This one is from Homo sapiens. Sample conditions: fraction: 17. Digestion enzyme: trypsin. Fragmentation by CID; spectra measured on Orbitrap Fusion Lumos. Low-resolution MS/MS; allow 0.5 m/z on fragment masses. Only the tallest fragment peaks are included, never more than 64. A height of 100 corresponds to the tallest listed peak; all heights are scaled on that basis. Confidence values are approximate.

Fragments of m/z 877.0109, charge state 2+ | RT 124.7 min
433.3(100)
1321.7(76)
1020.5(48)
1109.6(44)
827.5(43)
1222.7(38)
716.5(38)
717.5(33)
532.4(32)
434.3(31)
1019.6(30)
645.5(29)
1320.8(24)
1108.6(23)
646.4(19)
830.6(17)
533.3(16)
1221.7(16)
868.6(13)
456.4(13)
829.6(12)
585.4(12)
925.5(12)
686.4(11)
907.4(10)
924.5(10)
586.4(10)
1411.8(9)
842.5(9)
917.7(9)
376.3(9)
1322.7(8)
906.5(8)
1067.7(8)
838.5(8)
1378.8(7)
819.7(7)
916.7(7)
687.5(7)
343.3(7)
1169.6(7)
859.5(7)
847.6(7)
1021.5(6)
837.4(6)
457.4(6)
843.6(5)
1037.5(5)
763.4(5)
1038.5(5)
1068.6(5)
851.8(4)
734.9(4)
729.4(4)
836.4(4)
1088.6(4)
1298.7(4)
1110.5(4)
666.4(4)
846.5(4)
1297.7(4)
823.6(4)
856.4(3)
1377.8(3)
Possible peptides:
- (+229.16)-LLETC(+47.98)SIALVGK(+229.16): 0.90
Calculated mass: 1752.0109 Da
Error: -2.1 ppm
Backbone bonds with an ion: 11 of 11
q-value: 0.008
Protein: CTP synthase 1 (CTPS1, P17812)
Location: 295-306
Annotated peaks: {"b1": 343.3, "y1": 376.3, "y2": 433.3, "y2 iso1": 434.3, "b2": 456.4, "y3": 532.4, "b3": 585.4, "y4": 645.5, "b4": 686.4, "y5": 716.5, "y6": 829.6, "b5": 837.4, "b6-H2O": 906.5, "y7": 916.7, "b6": 924.5, "b7-H2O": 1019.6, "b7": 1037.5, "y8": 1067.7, "y8 iso1": 1068.6, "b8": 1108.6, "b9": 1221.7, "y10": 1297.7, "b10": 1320.8, "b11": 1377.8}